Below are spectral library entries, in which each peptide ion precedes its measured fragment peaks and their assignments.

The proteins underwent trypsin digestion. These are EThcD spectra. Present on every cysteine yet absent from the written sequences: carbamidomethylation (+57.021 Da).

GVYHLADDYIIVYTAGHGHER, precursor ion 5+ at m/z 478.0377
	178.318 / 76%
	201.123 / 7%
	229.130 / 13%
	374.174 / 9% [z7^2]
	409.243 / 13%
	414.213 / 8% [int. YHL]
	421.213 / 15%
	424.698 / 10% [z8^2]
	425.200 / 12% [z3]
	432.706 / 11% [y8^2]
	435.272 / 8%
	451.745 / 10%
	453.903 / 12%
	471.603 / 8%
	474.246 / 23% [c4]
	474.635 / 13% [p-17^5]
	500.923 / 7%
	503.734 / 10%
	514.239 / 35% [y9^2]
	517.732 / 14% [b9^2]
	538.931 / 7% [z14^3]
	549.312 / 7%
	557.274 / 7%
	558.272 / 30%
	558.523 / 20%
	563.773 / 43% [y10^2]
	574.274 / 17% [b10^2]
	579.273 / 10%
	579.525 / 8%
	582.542 / 9%
	616.830 / 27%
	620.315 / 25% [y11^2]
	622.799 / 7%
	624.297 / 13%
	630.812 / 25% [b11^2]
	633.333 / 12%
	637.317 / 11%
	638.647 / 15% [z17^3]
	655.328 / 12%
	659.319 / 9%
	671.337 / 9%
	680.348 / 10% [b12^2]
	681.835 / 8%
	686.851 / 16%
	693.855 / 15%
	700.681 / 23% [c19^3]
	707.852 / 23%
	707.903 / 8%
	715.861 / 16%
	715.916 / 11%
	716.365 / 100%
	743.694 / 18% [c20^3]
	750.884 / 7%
	761.392 / 17%
	770.394 / 18% [c13^2]
	773.392 / 10% [c7]
	820.919 / 16% [c14^2]
	884.947 / 14% [c16^2]
	1023.486 / 20%
	1034.454 / 9% [b9]
	1097.521 / 11% [b20-18^2]
	1116.046 / 11%
	1160.542 / 12%
	1273.627 / 12%
Confidence in the match: 0.99